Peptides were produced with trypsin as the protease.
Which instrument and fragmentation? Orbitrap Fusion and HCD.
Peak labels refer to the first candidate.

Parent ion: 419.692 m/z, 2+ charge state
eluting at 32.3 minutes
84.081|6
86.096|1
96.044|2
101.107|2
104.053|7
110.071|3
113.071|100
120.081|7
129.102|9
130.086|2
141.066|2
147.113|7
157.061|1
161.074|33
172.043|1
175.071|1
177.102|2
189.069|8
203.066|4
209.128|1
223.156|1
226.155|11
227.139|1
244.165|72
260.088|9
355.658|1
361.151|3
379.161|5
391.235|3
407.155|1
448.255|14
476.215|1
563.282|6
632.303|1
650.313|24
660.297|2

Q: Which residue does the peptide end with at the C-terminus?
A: Residue: lysine (K).

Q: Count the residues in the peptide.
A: 8 amino acid residues.

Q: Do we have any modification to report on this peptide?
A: None.

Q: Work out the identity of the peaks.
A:
- y1, 147.113
- y2, 244.165
- y3, 391.235
- y4, 448.255
- y5, 563.282
- y6, 650.313
- b2, 189.069
- y1-H2O, 129.102
- y1-NH3, 130.086
- y2-H2O, 226.155
- y2-NH3, 227.139
- y6-H2O, 632.303
- a2, 161.074
- int. SD-CO, 175.071
- int. SD, 203.066
- int. SDG, 260.088
- int. SDGF, 407.155
- immonium K-NH3, 84.081
- immonium K, 101.107
- immonium M, 104.053
- immonium F, 120.081

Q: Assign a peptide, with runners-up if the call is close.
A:
#1 GMSDGFPK - firm, 99%

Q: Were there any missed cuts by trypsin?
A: Zero.